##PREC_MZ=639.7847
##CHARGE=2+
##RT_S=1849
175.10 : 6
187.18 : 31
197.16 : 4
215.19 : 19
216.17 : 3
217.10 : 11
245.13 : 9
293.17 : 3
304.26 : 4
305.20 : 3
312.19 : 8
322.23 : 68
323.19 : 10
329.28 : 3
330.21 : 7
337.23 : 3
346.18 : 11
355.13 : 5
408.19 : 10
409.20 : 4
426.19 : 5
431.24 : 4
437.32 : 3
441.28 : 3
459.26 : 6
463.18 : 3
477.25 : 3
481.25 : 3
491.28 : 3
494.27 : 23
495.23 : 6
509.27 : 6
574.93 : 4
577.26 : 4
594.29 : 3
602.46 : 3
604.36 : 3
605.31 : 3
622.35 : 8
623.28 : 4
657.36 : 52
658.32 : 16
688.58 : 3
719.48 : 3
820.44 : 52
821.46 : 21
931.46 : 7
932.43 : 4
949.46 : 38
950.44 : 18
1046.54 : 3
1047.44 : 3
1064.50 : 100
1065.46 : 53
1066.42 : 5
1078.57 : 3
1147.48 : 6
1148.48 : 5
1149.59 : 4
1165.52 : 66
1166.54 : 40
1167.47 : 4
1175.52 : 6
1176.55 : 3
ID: ITDEYYGDFR
Reliability: confident
Modified residues: none
Molecular formula: C58H79N13O20
Monoisotopic mass: 1277.5564 Da
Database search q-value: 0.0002
Precursor neutral mass: 1277.555 Da
Order not shown by the fragments: none
Peak identities: y1 = 175.10 | a2 = 187.18 | b2-H2O = 197.16 | b2 = 215.19 | y2-H2O = 304.26 | b3-H2O = 312.19 | y2 = 322.23 | y5²⁺ = 329.28 | b3 = 330.21 | a4 = 431.24 | y3 = 437.32 | b4-H2O = 441.28 | b4 = 459.26 | y4-NH3 = 477.25 | y4 = 494.27 | y4 13C = 495.23 | a5 = 594.29 | b5-H2O = 604.36 | b5 = 622.35 | b5 13C = 623.28 | y5 = 657.36 | y5 13C = 658.32 | y6 = 820.44 | y6 13C = 821.46 | y7-H2O = 931.46 | y7 = 949.46 | y7 13C = 950.44 | y8-H2O = 1046.54 | y8-NH3 = 1047.44 | y8 = 1064.50 | y8 13C = 1065.46 | y9-H2O = 1147.48 | y9 = 1165.52 | y9 13C = 1166.54

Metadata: An anaerobic enrichment culture dominated by Acetobacterium wieringae (with a minor Comamonas sp.) was grown on H2/bicarbonate with or without isoprene to find proteins involved in isoprene reduction to methylbutene. Label-free comparative metaproteomics of replicate cultures from both conditions was combined with metagenome-assembled genomes. Sample details: organism: enrichment culture (Acetobacterium wieringae and Comamonas sp.); material: cells; medium: H2/bicarbonate minimal medium; treatment: no isoprene; time: 10 days. enzyme=trypsin. Tandem mass spectra were obtained on Orbitrap Fusion Lumos by means of HCD fragmentation. Low-resolution MS/MS; allow 0.5 m/z on fragment masses.